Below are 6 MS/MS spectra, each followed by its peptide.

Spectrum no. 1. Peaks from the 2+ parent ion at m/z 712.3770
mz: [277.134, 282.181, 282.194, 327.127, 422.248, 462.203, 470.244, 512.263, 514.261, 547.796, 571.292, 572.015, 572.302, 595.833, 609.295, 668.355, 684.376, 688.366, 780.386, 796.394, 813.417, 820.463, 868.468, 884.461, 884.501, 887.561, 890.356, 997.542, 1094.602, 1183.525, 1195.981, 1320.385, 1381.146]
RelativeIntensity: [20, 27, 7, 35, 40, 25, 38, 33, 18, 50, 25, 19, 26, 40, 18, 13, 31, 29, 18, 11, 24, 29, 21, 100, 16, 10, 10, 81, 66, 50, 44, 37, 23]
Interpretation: SELPIAELTGHTR - 99%
Assigned peaks:
m/z 282.18: int(PIA)
m/z 470.24: y4
m/z 547.80: y10++
m/z 571.29: y5
m/z 595.83: y11-NH3++
m/z 684.38: y6
m/z 796.39: y7-NH3
m/z 813.42: y7
m/z 884.46: y8
m/z 997.54: y9
m/z 1094.60: y10

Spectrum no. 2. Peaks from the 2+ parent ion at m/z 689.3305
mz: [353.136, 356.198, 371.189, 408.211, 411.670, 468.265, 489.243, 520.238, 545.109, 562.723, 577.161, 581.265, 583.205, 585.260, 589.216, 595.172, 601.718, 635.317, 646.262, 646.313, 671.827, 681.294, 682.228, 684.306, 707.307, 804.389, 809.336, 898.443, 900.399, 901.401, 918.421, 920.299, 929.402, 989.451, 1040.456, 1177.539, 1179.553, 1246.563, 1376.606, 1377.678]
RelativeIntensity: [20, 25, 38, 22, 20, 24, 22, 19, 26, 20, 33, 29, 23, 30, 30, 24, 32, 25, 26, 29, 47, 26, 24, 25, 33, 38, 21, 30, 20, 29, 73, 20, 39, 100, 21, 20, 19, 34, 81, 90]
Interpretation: LSTSANTGQIDDR - 90%
Assigned peaks:
m/z 371.19: b4-H2O
m/z 646.31: y5
m/z 804.39: y7
m/z 900.40: y8-H2O
m/z 901.40: y8-NH3
m/z 918.42: y8
m/z 989.45: y9
m/z 1177.54: y11
m/z 1246.56: y12-H2O

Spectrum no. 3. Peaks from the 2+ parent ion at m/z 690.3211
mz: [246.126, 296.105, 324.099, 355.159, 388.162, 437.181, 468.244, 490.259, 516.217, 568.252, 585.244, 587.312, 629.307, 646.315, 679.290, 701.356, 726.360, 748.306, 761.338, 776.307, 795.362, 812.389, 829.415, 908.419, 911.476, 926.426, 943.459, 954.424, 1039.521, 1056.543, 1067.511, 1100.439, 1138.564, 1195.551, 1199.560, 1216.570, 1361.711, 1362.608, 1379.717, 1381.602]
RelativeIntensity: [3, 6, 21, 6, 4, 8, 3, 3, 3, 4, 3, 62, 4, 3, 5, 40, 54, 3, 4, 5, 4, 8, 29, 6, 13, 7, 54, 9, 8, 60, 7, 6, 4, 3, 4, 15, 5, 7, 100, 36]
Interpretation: YC(+57.02)LNQNPSLDR - 99%
Assigned peaks:
m/z 296.11: a2
m/z 324.10: b2
m/z 388.16: int(C(+57.02)LN)
m/z 437.18: b3
m/z 490.26: y4
m/z 587.31: y5
m/z 679.29: b5
m/z 701.36: y6
m/z 776.31: b6-NH3
m/z 812.39: y7-NH3
m/z 829.42: y7
m/z 926.43: y8-NH3
m/z 943.46: y8
m/z 1039.52: y9-NH3
m/z 1056.54: y9
m/z 1199.56: y10-NH3
m/z 1216.57: y10

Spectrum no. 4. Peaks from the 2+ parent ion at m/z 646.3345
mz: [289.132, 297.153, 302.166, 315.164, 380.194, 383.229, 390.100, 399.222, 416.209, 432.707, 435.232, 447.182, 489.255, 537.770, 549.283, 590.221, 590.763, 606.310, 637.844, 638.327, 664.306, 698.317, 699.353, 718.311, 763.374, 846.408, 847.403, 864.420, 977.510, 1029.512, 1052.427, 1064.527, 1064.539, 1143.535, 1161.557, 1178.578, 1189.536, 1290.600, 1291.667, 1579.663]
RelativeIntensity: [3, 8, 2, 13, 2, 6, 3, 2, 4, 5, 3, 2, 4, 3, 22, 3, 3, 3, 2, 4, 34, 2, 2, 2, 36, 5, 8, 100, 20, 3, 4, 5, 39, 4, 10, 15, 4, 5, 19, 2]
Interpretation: INSITVDNC(+57.02)KK - 99%
Assigned peaks:
m/z 289.13: int(C(+57.02)K)
m/z 297.15: b3-H2O
m/z 315.16: b3
m/z 435.23: y3
m/z 489.26: y8++
m/z 549.28: y4
m/z 664.31: y5
m/z 763.37: y6
m/z 846.41: y7-H2O
m/z 847.40: y7-NH3
m/z 864.42: y7
m/z 977.51: y8
m/z 1064.54: y9
m/z 1161.56: y10-NH3
m/z 1178.58: y10
m/z 1291.67: p

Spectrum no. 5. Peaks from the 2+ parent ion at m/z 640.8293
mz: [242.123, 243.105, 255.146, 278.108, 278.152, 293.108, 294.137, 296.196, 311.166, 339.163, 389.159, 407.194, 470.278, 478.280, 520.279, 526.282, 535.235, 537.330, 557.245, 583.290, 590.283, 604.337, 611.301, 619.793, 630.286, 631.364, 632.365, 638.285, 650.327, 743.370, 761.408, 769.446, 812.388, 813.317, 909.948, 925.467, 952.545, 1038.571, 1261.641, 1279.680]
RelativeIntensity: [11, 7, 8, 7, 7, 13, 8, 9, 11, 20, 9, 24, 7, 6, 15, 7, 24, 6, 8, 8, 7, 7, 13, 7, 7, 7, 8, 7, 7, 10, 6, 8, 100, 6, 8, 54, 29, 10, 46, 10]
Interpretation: QNLLYEIEMK - 99%
Assigned peaks:
m/z 243.11: b2
m/z 278.15: y2
m/z 339.16: b3-NH3
m/z 407.19: y3
m/z 520.28: y4
m/z 535.24: int(YEIE)
m/z 743.37: b6-H2O
m/z 812.39: y6
m/z 925.47: y7

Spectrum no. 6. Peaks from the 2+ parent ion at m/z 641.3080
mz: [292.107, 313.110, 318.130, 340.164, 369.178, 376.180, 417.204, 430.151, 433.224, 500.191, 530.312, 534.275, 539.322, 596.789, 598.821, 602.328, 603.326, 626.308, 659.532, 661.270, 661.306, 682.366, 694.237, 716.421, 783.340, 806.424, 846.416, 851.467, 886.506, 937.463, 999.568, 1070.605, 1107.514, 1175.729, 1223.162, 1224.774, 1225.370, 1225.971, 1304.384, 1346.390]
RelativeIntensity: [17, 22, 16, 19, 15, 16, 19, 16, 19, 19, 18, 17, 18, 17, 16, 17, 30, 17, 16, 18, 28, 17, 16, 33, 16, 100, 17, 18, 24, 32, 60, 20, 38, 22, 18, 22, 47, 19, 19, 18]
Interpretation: SAWMFEVFHK - 90%
Assigned peaks:
m/z 530.31: y4
m/z 806.42: y6
m/z 937.46: y7

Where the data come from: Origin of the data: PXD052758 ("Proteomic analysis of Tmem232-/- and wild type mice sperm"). The sample originates from Mus musculus. The protease here was trypsin. Measured on timsTOF Pro. The software merged each recognised isotope cluster into one peak at charge 1.